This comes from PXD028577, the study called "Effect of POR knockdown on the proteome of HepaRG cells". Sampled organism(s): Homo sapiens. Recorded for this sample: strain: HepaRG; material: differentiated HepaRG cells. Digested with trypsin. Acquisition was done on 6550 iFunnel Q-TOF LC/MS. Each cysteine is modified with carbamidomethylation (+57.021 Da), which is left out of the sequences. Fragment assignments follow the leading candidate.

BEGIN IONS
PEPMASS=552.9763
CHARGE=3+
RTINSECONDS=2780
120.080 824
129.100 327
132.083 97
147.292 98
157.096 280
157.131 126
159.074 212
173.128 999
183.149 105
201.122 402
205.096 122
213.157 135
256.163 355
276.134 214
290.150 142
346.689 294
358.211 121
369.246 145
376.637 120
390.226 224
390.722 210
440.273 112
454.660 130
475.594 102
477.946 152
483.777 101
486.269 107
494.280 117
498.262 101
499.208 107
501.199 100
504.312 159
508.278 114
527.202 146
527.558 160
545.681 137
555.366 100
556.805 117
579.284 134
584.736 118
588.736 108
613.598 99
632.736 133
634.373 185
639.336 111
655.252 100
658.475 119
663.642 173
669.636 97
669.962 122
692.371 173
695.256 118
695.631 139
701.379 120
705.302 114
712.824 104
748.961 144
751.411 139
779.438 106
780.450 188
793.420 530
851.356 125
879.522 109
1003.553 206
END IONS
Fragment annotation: y_4 (579.284) | y_4++ (290.150) | y_5 +I (692.371) | y_5++ (346.689) | y_6 +T (793.420) | y_8 +PI (1003.553) | y_12++ (701.379) | b_1 +[Carbamyl]-L (157.096) | b_2 +V (256.163) | b_3 +I (369.246) | b_7 (751.411) | a_1 (129.100) | Imm-F (120.080)
Top hit: [Carbamyl]-LVINGNPITIFQER (prob. 85%)
Modifications: carbamylation on the N-terminus
Chemical formula: C74H121N21O22
Calculated mass: 1655.8995 Da
Explained intensity: 32%
Bond coverage: 8 of 13
Order taken from the database: N4-N6, F11-R14